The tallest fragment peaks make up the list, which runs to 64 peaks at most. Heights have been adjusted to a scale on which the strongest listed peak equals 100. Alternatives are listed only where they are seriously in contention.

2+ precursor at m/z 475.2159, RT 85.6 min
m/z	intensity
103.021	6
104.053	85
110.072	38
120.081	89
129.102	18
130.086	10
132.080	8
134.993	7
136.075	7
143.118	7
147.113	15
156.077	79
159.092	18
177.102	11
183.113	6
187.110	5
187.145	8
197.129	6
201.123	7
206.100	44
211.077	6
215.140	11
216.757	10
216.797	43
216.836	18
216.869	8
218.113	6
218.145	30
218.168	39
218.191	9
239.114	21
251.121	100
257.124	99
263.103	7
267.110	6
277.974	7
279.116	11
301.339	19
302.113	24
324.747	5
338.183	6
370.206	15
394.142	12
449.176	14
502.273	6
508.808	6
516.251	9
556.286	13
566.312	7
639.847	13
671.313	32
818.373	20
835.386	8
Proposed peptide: MFDWITH (prob. 99%)
Chemical formula: C45H60N10O11S
Precursor error: +0.9 ppm
Bond coverage: 6 of 6
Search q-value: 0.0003
Measured neutral mass: 948.417 Da
Fragment assignments: 104.053: imm. M; 110.072: imm. H; 120.081: imm. F; 156.077: y1; 159.092: imm. W; 187.145: int(IT-CO); 197.129: int(IT-H2O); 215.140: int(IT); 239.114: y2-H2O; 251.121: a2; 257.124: y2; 263.103: int(FD); 279.116: b2; 302.113: int(DW); 370.206: y3; 394.142: b3; 556.286: y4; 671.313: y5; 818.373: y6

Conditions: Sample organism: Mus musculus. The sample: strain: C57BL/10J; extract: SDS lysate, MED FASP LysC and trypsin digest. Proteins were cut into peptides with trypsin. Instrument: Q Exactive HF (fragmentation by HCD).